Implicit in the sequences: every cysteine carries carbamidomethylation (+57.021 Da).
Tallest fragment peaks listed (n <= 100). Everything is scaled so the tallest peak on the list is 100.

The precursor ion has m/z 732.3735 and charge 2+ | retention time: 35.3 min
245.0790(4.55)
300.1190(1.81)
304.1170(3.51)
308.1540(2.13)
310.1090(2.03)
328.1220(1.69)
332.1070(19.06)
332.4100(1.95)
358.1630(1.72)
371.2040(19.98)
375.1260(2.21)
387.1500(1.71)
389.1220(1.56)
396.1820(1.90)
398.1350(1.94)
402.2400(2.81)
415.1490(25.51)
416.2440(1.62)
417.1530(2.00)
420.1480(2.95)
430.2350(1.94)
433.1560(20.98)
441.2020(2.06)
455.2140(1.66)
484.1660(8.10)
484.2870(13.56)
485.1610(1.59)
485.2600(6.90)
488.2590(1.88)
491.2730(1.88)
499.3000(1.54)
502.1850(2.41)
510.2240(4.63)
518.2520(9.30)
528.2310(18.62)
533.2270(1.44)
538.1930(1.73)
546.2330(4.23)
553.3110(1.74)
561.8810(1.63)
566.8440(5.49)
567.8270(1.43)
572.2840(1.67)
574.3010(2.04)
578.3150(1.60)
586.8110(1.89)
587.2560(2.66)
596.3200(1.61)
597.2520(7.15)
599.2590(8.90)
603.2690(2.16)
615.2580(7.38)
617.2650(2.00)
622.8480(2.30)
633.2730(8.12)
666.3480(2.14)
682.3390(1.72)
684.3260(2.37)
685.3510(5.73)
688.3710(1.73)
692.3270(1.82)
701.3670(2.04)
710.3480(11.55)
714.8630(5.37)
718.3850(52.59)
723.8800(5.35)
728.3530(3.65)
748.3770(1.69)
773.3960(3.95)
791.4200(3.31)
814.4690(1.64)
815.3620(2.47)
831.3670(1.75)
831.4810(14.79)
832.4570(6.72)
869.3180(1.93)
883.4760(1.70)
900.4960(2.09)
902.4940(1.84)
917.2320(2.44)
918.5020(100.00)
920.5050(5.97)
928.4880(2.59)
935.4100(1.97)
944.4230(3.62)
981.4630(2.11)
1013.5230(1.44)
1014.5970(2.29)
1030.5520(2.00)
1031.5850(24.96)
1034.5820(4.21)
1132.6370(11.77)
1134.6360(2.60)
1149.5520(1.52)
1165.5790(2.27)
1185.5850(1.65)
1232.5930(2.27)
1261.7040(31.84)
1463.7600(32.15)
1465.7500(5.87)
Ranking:
- SDETISISFIHSK - 99%
Modified residues: none | Theoretical neutral mass: 1462.7304 Da | Precursor error: +1.4 ppm | Share of listed intensity explained: 54% | Cleavages seen: 7 of 12 | From protein: Galanin (Fjoh_2125, A5FI20) | Protein positions: 253-265 | Stretches of unproven order: S1-E3, S8-F9, H11-K13
Fragment ions: 371.20 is y3 | 484.29 is y4 | 718.39 is y6 | 831.48 is y7 | 416.24 is y7^2 | 918.50 is y8 | 1031.59 is y9 | 1132.64 is y10 | 332.11 is b3 | 433.16 is b4 | 546.23 is b5 | 633.27 is b6 | 701.37 is y6-NH3 | 900.50 is y8-H2O | 415.15 is b4-H2O | 528.23 is b5-H2O | 615.26 is b6-H2O | 728.35 is b7-H2O | 304.12 is a3

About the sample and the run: The sample comes from Flavobacterium johnsoniae. The digest was prepared with trypsin. The peptides were measured on timsTOF Pro.